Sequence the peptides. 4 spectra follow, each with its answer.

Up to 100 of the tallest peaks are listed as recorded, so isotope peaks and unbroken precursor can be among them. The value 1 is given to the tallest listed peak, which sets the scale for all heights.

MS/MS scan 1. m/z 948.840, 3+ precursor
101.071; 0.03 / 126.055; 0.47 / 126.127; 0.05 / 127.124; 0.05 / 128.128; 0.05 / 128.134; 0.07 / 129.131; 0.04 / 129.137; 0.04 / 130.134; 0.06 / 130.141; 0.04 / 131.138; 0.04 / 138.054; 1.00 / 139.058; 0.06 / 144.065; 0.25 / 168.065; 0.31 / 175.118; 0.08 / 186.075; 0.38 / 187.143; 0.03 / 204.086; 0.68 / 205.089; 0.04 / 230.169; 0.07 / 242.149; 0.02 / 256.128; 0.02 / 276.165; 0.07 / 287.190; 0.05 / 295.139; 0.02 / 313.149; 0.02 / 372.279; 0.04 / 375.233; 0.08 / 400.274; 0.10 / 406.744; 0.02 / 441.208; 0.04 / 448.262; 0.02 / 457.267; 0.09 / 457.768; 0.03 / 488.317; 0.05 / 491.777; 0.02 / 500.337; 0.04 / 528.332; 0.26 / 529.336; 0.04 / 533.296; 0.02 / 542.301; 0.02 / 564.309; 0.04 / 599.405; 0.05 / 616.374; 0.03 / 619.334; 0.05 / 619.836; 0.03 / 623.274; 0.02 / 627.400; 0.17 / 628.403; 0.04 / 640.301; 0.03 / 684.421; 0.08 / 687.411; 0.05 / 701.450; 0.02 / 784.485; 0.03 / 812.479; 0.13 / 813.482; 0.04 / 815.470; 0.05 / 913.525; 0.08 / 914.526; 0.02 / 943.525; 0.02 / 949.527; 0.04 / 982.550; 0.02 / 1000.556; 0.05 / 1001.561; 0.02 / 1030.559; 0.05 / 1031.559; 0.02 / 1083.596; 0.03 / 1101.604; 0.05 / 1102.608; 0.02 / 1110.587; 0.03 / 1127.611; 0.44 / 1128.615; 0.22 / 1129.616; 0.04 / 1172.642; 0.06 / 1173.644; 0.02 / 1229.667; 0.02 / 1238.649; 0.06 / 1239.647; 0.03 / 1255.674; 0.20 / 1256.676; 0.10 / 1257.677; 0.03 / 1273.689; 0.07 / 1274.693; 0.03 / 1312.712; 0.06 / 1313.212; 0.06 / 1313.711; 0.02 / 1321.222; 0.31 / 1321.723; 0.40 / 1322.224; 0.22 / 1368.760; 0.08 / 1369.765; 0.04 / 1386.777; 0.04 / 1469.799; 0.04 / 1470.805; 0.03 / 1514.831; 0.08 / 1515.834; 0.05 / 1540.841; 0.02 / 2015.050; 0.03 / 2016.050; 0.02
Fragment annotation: 175.118 = y1; 276.165 = y2; 375.233 = y3; 488.317 = y4; 616.374 = y5; 687.411 = y6; 815.470 = y7; 943.525 = y8; 1030.559 = y9; 1127.611 = y10; 564.309 = y10^2; 1255.674 = y11; 1368.760 = y12; 1469.799 = y13; 1540.841 = y14; 2015.050 = y19; 287.190 = b1; 400.274 = b2; 528.332 = b3; 627.400 = b4; 684.421 = b5; 812.479 = b6; 913.525 = b7; 1000.556 = b8; 1101.604 = b9; 1172.642 = b10; 1273.689 = b11; 1386.777 = b12; 1514.831 = b13; 1110.587 = y10-NH3; 1238.649 = y11-NH3; 619.334 = y11-H2O^2; 982.550 = b8-H2O; 1083.596 = b9-H2O; 372.279 = a2; 500.337 = a3; 599.405 = a4; 784.485 = a6; 138.054 = HexNAc fragment; 144.065 = HexNAc fragment; 168.065 = HexNAc-2H2O; 186.075 = HexNAc-H2O; 204.086 = HexNAc; 1321.222 = Y0^2; 242.149 = internal LQ; 295.139 = internal QPS-H2O; 313.149 = internal QPS; 441.208 = internal QPSQ; 640.301 = internal PSQQAQ; 101.071 = Imm-Q; 230.169 = intact tag; 126.127 = reporter; 127.124 = reporter; 128.128 = reporter; 128.134 = reporter; 129.131 = reporter; 129.137 = reporter; 130.134 = reporter; 130.141 = reporter; 131.138 = reporter; 139.058 = HexNAc fragment M+1; 205.089 = HexNAc M+1; 529.336 = b3 M+1; 619.836 = y11-H2O^2 M+1; 628.403 = b4 M+1; 813.482 = b6 M+1; 914.526 = b7 M+1; 1001.561 = b8 M+1; 1031.559 = y9 M+1; 1102.608 = b9 M+1; 1128.615 = y10 M+1; 1129.616 = y10 M+2; 1173.644 = b10 M+1; 1239.647 = y11-NH3 M+1; 1256.676 = y11 M+1; 1257.677 = y11 M+2; 1274.693 = b11 M+1; 1321.723 = Y0^2 M+1; 1322.224 = Y0^2 M+2; 1369.765 = y12 M+1; 1470.805 = y13 M+1; 1515.834 = b13 M+1; 2016.050 = y19 M+1
Interpretation: (tmt)-GLQVGQTSTATIQPSQQAQIVTR with O-linked sugar of composition HexNAc1 (+203.079 Da) (unlocalised) (fairly confident)

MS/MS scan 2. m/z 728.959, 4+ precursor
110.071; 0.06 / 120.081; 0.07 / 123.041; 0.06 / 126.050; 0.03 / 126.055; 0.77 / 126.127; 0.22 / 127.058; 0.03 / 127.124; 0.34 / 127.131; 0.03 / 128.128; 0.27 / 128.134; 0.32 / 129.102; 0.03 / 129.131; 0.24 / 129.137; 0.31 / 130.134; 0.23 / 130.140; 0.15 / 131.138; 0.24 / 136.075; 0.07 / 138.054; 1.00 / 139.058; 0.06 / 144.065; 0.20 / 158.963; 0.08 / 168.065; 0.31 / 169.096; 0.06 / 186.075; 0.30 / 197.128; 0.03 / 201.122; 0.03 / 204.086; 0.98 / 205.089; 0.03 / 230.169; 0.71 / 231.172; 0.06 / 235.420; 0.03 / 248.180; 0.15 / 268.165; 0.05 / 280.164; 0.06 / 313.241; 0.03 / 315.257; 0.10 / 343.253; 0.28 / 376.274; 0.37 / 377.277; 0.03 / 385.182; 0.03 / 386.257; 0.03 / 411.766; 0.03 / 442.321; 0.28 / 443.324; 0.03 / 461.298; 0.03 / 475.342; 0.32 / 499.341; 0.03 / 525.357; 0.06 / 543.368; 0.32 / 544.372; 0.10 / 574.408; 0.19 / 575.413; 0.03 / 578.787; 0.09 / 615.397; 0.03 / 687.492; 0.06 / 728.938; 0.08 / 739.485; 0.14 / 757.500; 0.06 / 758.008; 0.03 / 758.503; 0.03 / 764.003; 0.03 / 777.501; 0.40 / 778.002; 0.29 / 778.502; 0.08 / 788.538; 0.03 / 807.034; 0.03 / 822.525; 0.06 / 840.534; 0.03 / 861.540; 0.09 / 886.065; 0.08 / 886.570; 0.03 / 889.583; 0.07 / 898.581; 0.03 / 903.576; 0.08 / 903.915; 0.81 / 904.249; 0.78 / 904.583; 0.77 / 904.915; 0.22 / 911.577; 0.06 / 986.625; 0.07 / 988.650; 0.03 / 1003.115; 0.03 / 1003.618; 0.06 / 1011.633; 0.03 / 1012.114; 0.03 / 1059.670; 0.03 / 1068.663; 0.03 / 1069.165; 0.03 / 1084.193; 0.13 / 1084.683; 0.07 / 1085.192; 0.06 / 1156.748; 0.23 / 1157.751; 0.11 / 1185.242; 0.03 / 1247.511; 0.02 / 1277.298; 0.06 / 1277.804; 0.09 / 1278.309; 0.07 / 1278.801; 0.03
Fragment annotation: 376.274 = y1; 475.342 = y2; 574.408 = y3; 687.492 = y4; 788.538 = y5; 889.583 = y6; 988.650 = y7; 1156.748 = y9; 757.500 = y10^2; 807.034 = y11^2; 886.065 = y13^2; 1084.193 = y17^2; 343.253 = b1; 442.321 = b2; 543.368 = b3; 739.485 = b5; 840.534 = b6; 777.501 = b11^2; 861.540 = b13^2; 1012.114 = b16^2; 1068.663 = b17^2; 386.257 = y5-NH3^2; 525.357 = b3-H2O; 822.525 = b6-H2O; 1003.115 = b16-H2O^2; 1003.618 = b16-NH3^2; 1059.670 = b17-H2O^2; 315.257 = a1; 138.054 = HexNAc fragment; 144.065 = HexNAc fragment; 168.065 = HexNAc-2H2O; 186.075 = HexNAc-H2O; 204.086 = HexNAc; 903.915 = Y0^3; 169.096 = internal PA; 197.128 = internal PV; 201.122 = internal VT; 268.165 = internal PAV; 615.397 = internal SAVK(tmt); 230.169 = intact tag; 126.127 = reporter; 127.124 = reporter; 127.131 = reporter; 128.128 = reporter; 128.134 = reporter; 129.131 = reporter; 129.137 = reporter; 130.134 = reporter; 130.140 = reporter; 131.138 = reporter; 139.058 = HexNAc fragment M+1; 205.089 = HexNAc M+1; 231.172 = intact tag M+1; 377.277 = y1 M+1; 443.324 = b2 M+1; 544.372 = b3 M+1; 575.413 = y3 M+1; 758.008 = y10^2 M+1; 758.503 = y10^2 M+2; 778.002 = b11^2 M+1; 778.502 = b11^2 M+2; 886.570 = y13^2 M+1; 904.249 = Y0^3 M+1; 904.583 = Y0^3 M+2; 904.915 = Y0^3 M+3; 1069.165 = b17^2 M+1; 1157.751 = y9 M+1
Interpretation: (tmt)-LVTPVTVSAVK(tmt)PAVTTLVVK(tmt) and O-linked sugar of composition HexNAc1 (+203.079 Da), position not fixed by the fragments (fairly confident)

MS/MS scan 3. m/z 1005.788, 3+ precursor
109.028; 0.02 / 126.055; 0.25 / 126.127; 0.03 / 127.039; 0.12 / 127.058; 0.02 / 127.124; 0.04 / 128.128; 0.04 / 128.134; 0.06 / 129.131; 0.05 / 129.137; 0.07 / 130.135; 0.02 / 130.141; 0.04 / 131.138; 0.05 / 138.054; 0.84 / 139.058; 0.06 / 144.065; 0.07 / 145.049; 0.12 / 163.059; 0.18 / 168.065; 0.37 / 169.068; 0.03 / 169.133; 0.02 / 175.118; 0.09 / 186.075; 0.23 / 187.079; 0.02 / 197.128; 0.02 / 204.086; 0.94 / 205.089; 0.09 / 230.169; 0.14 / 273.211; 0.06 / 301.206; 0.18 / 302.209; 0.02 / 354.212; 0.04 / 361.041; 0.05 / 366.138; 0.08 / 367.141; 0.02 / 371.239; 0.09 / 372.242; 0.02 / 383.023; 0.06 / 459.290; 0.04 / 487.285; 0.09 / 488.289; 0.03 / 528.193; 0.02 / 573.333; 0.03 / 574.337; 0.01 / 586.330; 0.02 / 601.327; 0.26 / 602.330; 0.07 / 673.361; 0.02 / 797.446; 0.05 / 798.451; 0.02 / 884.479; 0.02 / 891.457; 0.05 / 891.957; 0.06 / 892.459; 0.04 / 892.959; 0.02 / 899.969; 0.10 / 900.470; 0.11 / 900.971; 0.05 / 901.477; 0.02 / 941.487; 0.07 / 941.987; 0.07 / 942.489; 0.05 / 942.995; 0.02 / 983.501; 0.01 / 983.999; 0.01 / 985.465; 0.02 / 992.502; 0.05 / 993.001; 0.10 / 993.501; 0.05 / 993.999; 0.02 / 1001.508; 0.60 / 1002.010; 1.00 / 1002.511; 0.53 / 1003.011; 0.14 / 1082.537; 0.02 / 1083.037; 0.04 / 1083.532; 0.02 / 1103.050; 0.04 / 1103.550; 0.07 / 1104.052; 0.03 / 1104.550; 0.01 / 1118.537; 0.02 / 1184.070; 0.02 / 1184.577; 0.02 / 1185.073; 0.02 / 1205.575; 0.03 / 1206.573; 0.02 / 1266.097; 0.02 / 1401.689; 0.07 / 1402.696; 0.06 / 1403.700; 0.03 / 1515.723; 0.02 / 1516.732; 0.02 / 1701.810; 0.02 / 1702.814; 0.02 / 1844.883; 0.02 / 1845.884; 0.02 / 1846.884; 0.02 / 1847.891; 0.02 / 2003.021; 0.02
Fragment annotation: 175.118 = y1; 371.239 = y3; 586.330 = y5; 673.361 = y6; 301.206 = b1; 487.285 = b2; 601.327 = b3; 797.446 = b5; 884.479 = b6; 354.212 = y3-NH3; 985.465 = y9-NH3; 273.211 = a1; 459.290 = a2; 573.333 = a3; 138.054 = HexNAc fragment; 144.065 = HexNAc fragment; 168.065 = HexNAc-2H2O; 186.075 = HexNAc-H2O; 204.086 = HexNAc; 366.138 = HexHexNAc; 528.193 = Hex2HexNAc; 899.969 = Y0^2; 1001.508 = Y1^2; 1103.050 = Y2^2; 1184.070 = Y3^2; 169.133 = internal PV-CO; 197.128 = internal PV; 230.169 = intact tag; 126.127 = reporter; 127.124 = reporter; 128.128 = reporter; 128.134 = reporter; 129.131 = reporter; 129.137 = reporter; 130.135 = reporter; 130.141 = reporter; 131.138 = reporter; 139.058 = HexNAc fragment M+1; 169.068 = HexNAc-2H2O M+1; 187.079 = HexNAc-H2O M+1; 205.089 = HexNAc M+1; 302.209 = b1 M+1; 367.141 = HexHexNAc M+1; 372.242 = y3 M+1; 488.289 = b2 M+1; 574.337 = a3 M+1; 602.330 = b3 M+1; 798.451 = b5 M+1; 900.470 = Y0^2 M+1; 900.971 = Y0^2 M+2; 901.477 = Y0^2 M+3; 1002.010 = Y1^2 M+1; 1002.511 = Y1^2 M+2; 1003.011 = Y1^2 M+3; 1103.550 = Y2^2 M+1; 1104.052 = Y2^2 M+2; 1104.550 = Y2^2 M+3; 1184.577 = Y3^2 M+1; 1185.073 = Y3^2 M+2
Interpretation: (tmt)-AWNPVSQN(HexNAc2Hex5)SSQPVR (fairly confident)

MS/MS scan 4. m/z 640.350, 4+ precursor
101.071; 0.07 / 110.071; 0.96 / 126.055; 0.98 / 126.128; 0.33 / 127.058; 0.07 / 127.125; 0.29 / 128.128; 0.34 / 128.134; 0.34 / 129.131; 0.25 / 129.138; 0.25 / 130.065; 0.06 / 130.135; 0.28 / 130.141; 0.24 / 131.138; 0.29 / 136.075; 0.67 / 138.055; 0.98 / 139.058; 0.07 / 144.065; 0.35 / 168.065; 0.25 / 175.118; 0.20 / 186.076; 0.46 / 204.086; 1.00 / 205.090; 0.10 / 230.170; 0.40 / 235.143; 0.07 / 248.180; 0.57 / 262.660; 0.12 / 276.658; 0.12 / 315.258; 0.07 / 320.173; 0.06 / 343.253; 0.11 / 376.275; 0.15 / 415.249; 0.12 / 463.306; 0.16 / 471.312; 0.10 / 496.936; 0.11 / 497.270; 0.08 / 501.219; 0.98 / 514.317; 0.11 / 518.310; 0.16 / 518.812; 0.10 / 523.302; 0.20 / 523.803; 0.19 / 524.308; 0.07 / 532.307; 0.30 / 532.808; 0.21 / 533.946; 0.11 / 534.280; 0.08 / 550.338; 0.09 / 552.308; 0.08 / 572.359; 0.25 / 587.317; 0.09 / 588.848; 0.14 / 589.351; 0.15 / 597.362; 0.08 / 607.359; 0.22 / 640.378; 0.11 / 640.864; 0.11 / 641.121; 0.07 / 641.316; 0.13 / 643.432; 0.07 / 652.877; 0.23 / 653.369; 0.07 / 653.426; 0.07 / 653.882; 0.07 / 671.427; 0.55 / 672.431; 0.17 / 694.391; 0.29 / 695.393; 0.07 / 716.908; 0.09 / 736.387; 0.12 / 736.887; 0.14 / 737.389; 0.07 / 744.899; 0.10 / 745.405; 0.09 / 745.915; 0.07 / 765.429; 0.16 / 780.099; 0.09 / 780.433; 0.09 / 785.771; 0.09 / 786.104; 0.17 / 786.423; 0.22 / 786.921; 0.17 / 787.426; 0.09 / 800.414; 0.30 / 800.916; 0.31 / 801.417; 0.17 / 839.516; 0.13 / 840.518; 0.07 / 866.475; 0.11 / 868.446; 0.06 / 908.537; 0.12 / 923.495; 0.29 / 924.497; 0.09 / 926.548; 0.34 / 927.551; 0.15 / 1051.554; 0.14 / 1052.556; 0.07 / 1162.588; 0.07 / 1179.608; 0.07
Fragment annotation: 376.275 = y1; 463.306 = y2; 550.338 = y3; 607.359 = y4; 694.391 = y5; 765.429 = y6; 866.475 = y7; 923.495 = y8; 1051.554 = y9; 1179.608 = y10; 343.253 = b1; 471.312 = b2; 572.359 = b3; 671.427 = b4; 839.516 = b6; 926.548 = b7; 532.307 = b8^2; 588.848 = b9^2; 652.877 = b10^2; 716.908 = b11^2; 589.351 = y4-H2O; 1162.588 = y10-NH3; 908.537 = b7-H2O; 523.302 = b8-H2O^2; 315.258 = a1; 643.432 = a4; 138.055 = HexNAc fragment; 144.065 = HexNAc fragment; 168.065 = HexNAc-2H2O; 186.076 = HexNAc-H2O; 204.086 = HexNAc; 785.771 = Y0^3; 101.071 = Imm-Q; 110.071 = Imm-H; 230.170 = intact tag; 126.128 = reporter; 127.125 = reporter; 128.128 = reporter; 128.134 = reporter; 129.131 = reporter; 129.138 = reporter; 130.135 = reporter; 130.141 = reporter; 131.138 = reporter; 139.058 = HexNAc fragment M+1; 205.090 = HexNAc M+1; 523.803 = b8-H2O^2 M+1; 524.308 = b8-H2O^2 M+2; 532.808 = b8^2 M+1; 672.431 = b4 M+1; 695.393 = y5 M+1; 786.104 = Y0^3 M+1; 840.518 = b6 M+1; 924.497 = y8 M+1; 927.551 = b7 M+1; 1052.556 = y9 M+1
Interpretation: (tmt)-IQTVPASHLQQGTASGSSK(tmt) with O-linked sugar of composition HexNAc1 (+203.079 Da); the site is not settled (fairly confident)

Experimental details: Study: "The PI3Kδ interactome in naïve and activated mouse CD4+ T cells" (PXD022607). The sample was prepared from Mus musculus. Enzyme: trypsin. Instrument: Q Exactive Plus (fragmentation by HCD).